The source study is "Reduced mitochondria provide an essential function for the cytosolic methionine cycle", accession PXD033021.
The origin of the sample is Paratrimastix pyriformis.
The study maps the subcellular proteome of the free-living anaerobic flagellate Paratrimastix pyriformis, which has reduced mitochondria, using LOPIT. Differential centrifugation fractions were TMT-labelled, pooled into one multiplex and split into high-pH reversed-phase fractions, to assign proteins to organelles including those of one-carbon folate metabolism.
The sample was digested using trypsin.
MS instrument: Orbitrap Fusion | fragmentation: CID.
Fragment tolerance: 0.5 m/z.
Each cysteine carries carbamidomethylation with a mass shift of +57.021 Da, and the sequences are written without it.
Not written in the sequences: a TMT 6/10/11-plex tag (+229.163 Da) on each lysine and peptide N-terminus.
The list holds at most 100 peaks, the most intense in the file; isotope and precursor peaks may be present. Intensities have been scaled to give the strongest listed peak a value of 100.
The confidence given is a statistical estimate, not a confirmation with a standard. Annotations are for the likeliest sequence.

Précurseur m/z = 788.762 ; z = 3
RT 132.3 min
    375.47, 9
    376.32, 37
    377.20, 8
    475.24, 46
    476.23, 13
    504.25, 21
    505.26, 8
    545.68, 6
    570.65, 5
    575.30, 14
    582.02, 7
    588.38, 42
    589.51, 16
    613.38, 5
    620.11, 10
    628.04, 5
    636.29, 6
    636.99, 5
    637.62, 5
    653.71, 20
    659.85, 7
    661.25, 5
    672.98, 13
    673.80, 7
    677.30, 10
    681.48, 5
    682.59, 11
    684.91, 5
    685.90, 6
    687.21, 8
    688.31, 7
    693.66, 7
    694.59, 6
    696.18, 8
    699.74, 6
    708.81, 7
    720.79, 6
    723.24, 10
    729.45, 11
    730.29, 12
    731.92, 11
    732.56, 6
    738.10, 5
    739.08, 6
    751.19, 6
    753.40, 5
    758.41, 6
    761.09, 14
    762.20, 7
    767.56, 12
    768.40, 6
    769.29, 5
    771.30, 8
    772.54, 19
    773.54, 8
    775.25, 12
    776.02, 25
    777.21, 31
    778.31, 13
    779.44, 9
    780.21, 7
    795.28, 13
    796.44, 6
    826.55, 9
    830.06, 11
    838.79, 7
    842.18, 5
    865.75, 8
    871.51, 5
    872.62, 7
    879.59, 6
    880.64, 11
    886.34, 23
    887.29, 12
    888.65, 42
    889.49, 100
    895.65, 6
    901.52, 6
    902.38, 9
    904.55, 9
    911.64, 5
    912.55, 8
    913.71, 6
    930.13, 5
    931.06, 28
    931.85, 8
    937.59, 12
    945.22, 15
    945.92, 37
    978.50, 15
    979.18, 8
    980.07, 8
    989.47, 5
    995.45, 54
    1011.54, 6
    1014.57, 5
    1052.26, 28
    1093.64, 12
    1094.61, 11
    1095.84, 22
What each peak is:
995.45 → b17++
475.24 → y2
588.38 → y3
945.92 → b16++
376.32 → y1
589.51 → y3 M+1
978.50 → b7
476.23 → y2 M+1
1093.64 → b8
775.25 → b13++
731.92 → b12++
902.38 → y6
377.20 → y1 M+1
Best match: SICGMSIDPNSASNLLVK (prob. 90%)
Calculated monoisotopic mass: 2363.2594 Da; Bond coverage: 7 of 17; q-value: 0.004; Protein: Uncharacterized protein (PAPYR_10550, A0ABQ8U5P8); Position in protein: 28-45; Species: Paratrimastix pyriformis; Precursor neutral mass: 2363.264 Da; Termini: one end was not made by the enzyme; Order not fixed by the main ion series: S1-I7, P9-A12, N14-L15